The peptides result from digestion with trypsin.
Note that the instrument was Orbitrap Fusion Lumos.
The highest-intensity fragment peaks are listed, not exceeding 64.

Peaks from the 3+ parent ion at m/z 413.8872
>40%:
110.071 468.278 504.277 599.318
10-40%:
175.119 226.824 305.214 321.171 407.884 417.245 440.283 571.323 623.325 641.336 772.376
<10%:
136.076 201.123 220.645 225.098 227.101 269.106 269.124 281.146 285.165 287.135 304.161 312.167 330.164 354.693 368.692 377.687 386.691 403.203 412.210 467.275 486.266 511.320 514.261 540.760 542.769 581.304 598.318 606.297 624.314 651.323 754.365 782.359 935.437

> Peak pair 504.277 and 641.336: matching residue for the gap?
The gap comes to 137.059. The residue that fits is histidine (H), residue mass 137.059.

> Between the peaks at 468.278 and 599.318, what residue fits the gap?
That is a gap of 131.040, so it matches methionine (M) (residue mass 131.040).

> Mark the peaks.
imm(H) (110.07) | imm(Y) (136.08) | y1 (175.12) | internal-SL (201.12) | internal-HS (225.10) | internal-MH (269.11) | y2-NH3 (287.14) | y2 (304.16) | tag ion (305.21) | y5-H2O²⁺ (312.17) | y5²⁺ (321.17) | internal-SLE (330.16) | b3²⁺ (368.69) | y6-H2O²⁺ (377.69) | y6²⁺ (386.69) | b4-H2O²⁺ (403.20) | parent-H2O³⁺ (407.88) | b4²⁺ (412.21) | y3 (417.25) | a1 (440.28) | b1 (468.28) | y4-H2O (486.27) | y4 (504.28) | a2 (571.32) | b2-H2O (581.30) | b2 (599.32) | y5-H2O (623.33) | y5-NH3 (624.31) | y5 (641.34) | y6-H2O (754.37) | y6 (772.38)

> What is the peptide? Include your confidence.
[TMTpro]-YMHSLER
Probability correct: 99%

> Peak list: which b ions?
b1, b2, b3 and b4.

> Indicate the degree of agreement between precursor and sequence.
Computed m/z 413.8874, giving -0.4 ppm error.

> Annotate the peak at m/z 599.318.
The ion b2 accounts for m/z 599.318: the first 2 residues (YM), charge 1+.